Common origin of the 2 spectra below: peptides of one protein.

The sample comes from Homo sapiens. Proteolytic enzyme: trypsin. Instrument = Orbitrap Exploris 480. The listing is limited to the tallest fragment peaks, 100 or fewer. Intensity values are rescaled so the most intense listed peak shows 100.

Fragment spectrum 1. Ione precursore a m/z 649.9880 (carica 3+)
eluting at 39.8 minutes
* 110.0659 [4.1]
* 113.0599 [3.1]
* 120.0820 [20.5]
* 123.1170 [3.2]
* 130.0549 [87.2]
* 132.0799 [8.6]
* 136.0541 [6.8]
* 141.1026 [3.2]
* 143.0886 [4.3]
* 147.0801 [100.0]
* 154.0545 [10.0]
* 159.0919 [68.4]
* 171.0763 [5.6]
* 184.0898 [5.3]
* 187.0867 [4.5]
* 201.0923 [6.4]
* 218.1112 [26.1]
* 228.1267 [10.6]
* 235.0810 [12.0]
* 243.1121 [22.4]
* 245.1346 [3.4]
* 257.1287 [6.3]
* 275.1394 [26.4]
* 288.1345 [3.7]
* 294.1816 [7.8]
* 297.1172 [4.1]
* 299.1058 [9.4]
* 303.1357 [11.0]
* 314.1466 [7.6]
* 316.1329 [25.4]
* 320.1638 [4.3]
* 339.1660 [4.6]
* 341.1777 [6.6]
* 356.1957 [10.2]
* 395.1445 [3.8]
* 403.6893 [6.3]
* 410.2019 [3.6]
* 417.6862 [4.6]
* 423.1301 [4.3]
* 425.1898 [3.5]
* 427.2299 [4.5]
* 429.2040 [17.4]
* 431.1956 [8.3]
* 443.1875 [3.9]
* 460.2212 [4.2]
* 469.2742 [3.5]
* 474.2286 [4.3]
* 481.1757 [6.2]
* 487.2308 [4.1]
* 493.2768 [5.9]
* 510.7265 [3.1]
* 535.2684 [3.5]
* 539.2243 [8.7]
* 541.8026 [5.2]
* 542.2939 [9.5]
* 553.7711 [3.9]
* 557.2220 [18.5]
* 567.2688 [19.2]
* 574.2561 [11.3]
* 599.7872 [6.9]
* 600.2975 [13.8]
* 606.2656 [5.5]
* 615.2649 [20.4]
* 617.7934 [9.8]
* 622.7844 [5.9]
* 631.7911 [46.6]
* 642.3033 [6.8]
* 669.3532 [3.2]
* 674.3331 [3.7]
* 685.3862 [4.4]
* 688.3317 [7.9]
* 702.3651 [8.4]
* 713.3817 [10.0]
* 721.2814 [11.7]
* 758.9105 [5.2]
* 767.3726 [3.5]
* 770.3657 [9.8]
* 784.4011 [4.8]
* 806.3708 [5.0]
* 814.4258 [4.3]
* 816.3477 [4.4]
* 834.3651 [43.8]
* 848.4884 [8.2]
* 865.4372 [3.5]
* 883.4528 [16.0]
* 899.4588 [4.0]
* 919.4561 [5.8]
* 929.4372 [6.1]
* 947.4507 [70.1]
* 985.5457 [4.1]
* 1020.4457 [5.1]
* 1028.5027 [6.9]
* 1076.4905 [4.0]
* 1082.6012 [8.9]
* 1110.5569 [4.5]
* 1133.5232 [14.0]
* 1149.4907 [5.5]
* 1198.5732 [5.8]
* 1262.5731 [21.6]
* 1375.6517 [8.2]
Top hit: SM(+15.99)GGKEDLIWELLNQAQ (99%)
Ion assignments: 159.0919: immonium W | 171.0763: b2-CH4SO+ | 218.1112: y2+ | 314.1466: NQA internal | 356.1957: LNQ internal | 417.6862: b8++ | 427.2299: LNQA internal | 443.1875: y4-NH3+ | 469.2742: LLNQ internal | 474.2286: b9++ | 542.2939: LIWE internal | 567.2688: b10++ | 622.7844: b11-H2O++ | 631.7911: b11++ | 669.3532: y6-NH3+ | 688.3317: b12++ | 721.2814: b7+ | 770.3657: b8-CH4SO+ | 806.3708: a8+ | 816.3477: b8-H2O+ | 834.3651: b8+ | 883.4528: b9-CH4SO+ | 919.4561: a9+ | 929.4372: b9-H2O+ | 947.4507: b9+ | 1133.5232: b10+ | 1198.5732: b11-CH4SO+ | 1262.5731: b11+ | 1375.6517: b12+

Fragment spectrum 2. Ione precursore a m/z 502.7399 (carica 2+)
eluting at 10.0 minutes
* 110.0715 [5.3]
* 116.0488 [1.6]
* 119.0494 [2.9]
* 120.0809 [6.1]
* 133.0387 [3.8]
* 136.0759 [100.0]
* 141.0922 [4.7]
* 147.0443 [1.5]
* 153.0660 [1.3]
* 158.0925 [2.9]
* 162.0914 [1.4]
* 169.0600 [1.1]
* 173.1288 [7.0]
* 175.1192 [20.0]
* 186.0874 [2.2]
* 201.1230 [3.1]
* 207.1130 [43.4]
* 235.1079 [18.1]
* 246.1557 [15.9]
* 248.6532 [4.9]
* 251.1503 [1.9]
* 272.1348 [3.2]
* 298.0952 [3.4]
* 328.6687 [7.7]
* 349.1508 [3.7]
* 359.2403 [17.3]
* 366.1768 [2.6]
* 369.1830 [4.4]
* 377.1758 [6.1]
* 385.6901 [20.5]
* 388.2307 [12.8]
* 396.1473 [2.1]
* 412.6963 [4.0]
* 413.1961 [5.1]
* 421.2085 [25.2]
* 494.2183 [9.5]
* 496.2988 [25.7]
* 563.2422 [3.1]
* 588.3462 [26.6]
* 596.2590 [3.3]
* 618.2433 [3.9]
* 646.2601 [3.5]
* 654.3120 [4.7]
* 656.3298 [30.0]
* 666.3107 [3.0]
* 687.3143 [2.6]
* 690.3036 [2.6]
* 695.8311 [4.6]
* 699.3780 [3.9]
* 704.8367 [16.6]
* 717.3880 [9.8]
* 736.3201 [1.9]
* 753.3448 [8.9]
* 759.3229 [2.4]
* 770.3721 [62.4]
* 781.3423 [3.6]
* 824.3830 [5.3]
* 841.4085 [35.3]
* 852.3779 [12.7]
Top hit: YANC(+57.02)HLAR (99%)
Ion assignments: 110.0715: immonium H | 136.0759: immonium Y | 158.0925: y1-NH3+ | 175.1192: y1+ | 186.0874: AN internal | 207.1130: a2+ | 235.1079: b2+ | 246.1557: y2+ | 248.6532: y4++ | 251.1503: HL internal | 298.0952: C(+57.02)H internal | 328.6687: y5++ | 349.1508: b3+ | 359.2403: y3+ | 377.1758: y6-NH3++ | 385.6901: y6++ | 412.6963: y7-NH3++ | 421.2085: y7++ | 496.2988: y4+ | 656.3298: y5+ | 753.3448: y6-NH3+ | 759.3229: b6+ | 770.3721: y6+ | 824.3830: y7-NH3+ | 841.4085: y7+

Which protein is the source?
Serotransferrin (TF, P02787).

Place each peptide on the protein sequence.
SMGGKEDLIWELLNQAQ (274-290), YANCHLAR (593-600).

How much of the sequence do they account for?
Of 698 residues, they cover 25 (4%).